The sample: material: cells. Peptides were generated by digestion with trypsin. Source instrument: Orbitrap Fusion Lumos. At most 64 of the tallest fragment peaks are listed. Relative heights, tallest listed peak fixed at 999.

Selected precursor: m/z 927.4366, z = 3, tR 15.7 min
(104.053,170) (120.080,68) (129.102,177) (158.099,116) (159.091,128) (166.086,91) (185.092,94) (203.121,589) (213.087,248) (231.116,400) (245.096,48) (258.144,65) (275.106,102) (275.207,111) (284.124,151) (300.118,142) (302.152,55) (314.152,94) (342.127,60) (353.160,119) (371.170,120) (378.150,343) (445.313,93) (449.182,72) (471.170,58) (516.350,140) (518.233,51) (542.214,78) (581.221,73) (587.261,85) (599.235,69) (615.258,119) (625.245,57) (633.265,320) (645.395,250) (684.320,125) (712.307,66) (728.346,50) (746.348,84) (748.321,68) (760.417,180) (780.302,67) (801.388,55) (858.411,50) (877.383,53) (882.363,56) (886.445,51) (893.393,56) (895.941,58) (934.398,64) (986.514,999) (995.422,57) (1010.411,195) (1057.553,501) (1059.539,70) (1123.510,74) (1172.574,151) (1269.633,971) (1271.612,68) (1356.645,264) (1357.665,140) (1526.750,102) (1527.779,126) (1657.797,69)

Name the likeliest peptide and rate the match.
{"MVM(ox)PSWFDLMGLSPDAPEDEAGIKK": "95%"}

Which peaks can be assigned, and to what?
986.514 [y9], 1269.633 [y12], 203.121 [a2], 1057.553 [y10], 231.116 [b2], 378.150 [b3], 633.265 [internal-PSWFD], 1356.645 [y13], 645.395 [y6], 213.087 [internal-PD], 1010.411 [b8], 760.417 [y7], 129.102 [y1-H2O], 104.053 [imm. M], 284.124 [internal-PDA], 1172.574 [y11], 300.118 [internal-SPD], 516.350 [y5], 159.091 [imm. W], 684.320 [b6-CH4SO], 371.170 [internal-PSW], 353.160 [internal-PSW-H2O], 275.207 [y2], 1526.750 [y15], 185.092 [internal-PS], 314.152 [b3-CH4SO], 445.313 [y4], 746.348 [internal-PSWFDL], 449.182 [internal-WFD], 1657.797 [y16], 120.080 [imm. F], 748.321 [b6], 258.144 [internal-GLS], 342.127 [internal-PED], 471.170 [internal-PEDE], 625.245 [internal-PDAPED], 302.152 [internal-LMG], 877.383 [b7-H2O], 245.096 [internal-M(ox)P]

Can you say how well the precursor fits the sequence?
Referenced to the computed m/z of 927.4375, the error is -1.0 ppm.